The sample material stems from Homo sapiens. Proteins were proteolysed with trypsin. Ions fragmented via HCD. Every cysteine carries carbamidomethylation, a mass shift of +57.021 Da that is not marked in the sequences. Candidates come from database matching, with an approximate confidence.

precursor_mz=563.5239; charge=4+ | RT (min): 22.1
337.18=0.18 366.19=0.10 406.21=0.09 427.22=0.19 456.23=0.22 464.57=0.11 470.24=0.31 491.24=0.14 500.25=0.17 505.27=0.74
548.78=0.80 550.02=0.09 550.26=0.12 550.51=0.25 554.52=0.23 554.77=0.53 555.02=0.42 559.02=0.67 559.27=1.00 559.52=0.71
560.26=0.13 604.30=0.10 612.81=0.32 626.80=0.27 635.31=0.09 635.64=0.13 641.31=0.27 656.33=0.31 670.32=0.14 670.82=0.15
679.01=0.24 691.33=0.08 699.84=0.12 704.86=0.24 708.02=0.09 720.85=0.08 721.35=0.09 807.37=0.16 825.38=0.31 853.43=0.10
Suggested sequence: ESLSTHTSPSQSPNSVHGSRR
Probability: 90%
Modifications: none; Chemical formula: C90H147N33O35; Monoisotopic mass: 2250.0737 Da; Mass error: -3.2 ppm; Intensity explained: 61%; Protein match: Rabenosyn-5 (RBSN, Q9H1K0); Neutral mass: 2250.066 Da
Identified fragments:
337.18=0.18 [y9+++] 366.19=0.10 [y10+++] 406.21=0.09 [none] 427.22=0.19 [none] 456.23=0.22 [none] 464.57=0.11 [none] 470.24=0.31 [y13+++] 491.24=0.14 [none] 500.25=0.17 [none] 505.27=0.74 [y9++]
548.78=0.80 [y10++] 550.02=0.09 [none] 550.26=0.12 [none] 550.51=0.25 [none] 554.52=0.23 [none] 554.77=0.53 [none] 555.02=0.42 [none] 559.02=0.67 [parent-H2O++++] 559.27=1.00 [parent-NH3++++] 559.52=0.71 [parent-NH3++++ iso1]
560.26=0.13 [none] 604.30=0.10 [y11-NH3++] 612.81=0.32 [y11++] 626.80=0.27 [none] 635.31=0.09 [none] 635.64=0.13 [none] 641.31=0.27 [y18+++] 656.33=0.31 [y12++] 670.32=0.14 [none] 670.82=0.15 [none]
679.01=0.24 [y19+++] 691.33=0.08 [none] 699.84=0.12 [none] 704.86=0.24 [y13++] 708.02=0.09 [y20+++] 720.85=0.08 [none] 721.35=0.09 [none] 807.37=0.16 [none] 825.38=0.31 [b8-H2O] 853.43=0.10 [none]